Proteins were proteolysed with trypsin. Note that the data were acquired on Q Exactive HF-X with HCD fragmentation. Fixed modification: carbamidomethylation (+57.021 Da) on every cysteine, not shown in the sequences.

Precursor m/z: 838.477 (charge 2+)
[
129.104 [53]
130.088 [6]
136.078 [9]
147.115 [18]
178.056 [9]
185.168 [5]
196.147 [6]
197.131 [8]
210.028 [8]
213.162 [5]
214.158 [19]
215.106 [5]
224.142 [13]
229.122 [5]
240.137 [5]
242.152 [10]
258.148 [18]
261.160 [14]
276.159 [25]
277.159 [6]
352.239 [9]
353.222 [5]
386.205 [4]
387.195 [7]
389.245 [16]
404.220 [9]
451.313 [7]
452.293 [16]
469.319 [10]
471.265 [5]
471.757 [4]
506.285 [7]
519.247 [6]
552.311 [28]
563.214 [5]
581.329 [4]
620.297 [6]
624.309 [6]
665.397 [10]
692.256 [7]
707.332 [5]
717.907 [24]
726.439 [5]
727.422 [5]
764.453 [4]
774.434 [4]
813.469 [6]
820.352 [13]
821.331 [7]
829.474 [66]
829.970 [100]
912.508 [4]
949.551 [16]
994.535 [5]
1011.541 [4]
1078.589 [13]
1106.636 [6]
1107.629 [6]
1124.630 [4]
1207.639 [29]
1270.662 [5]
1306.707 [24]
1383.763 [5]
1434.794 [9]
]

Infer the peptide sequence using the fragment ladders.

A neutral mass of 1674.939 Da follows from the precursor at m/z 838.477 with charge 2+.

y ions in order from the C-terminus, measured from water plus a proton (19.018):
y1 147.115: +128.097 = K
y2 276.159: +129.044 = E
y3 389.245: +113.086 = L/I
y4 552.311: +163.066 = Y
y5 665.397: +113.086 = L/I
y? 949.551: +284.154 = possibly Q + R
y? 1078.589: +129.038 = E
y? 1207.639: +129.050 = E
y? 1306.707: +99.068 = V
y? 1434.794: +128.087 = K
Difference between MH+ and the last y ion: 241.15 = possibly L/I + Q

b ladder from the N-terminus, baseline proton = 1.007:
b2 242.152: +241.145 = possibly L/I + Q
b4 469.319: +227.167 = possibly K + V

Partial sequence: {241.145}KVEE{284.154}LYLEK. L stands for leucine or isoleucine, which have the same mass.

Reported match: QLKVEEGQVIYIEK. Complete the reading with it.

241.145 = QL (calculated 241.143)
284.154 = GQV (calculated 284.148)
Peptide mass: 1674.919 Da (calculated).

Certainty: 99%
Peak identities:
parent-NH3^2	829.970
parent-H2O^2	829.474
y1-H2O	129.104
y10	1207.639
y4	552.311
y2	276.159
y12^2	717.907
y11	1306.707
a2	214.158
y2-H2O	258.148
y1	147.115
y3	389.245
b4-NH3	452.293
y8	949.551
b2-H2O	224.142
y9	1078.589
b4	469.319
b2	242.152
y5	665.397
y12	1434.794
imm. Y	136.078
b3-H2O	352.239
b9^2	506.285
b4-H2O	451.313
b10-NH3	1107.629
y1-NH3	130.088
int IY	277.159
b10-H2O	1106.636
int VI	213.162
b3-NH3	353.222
b9-NH3	994.535
int VI-CO	185.168
int VE	229.122
b12-NH3	1383.763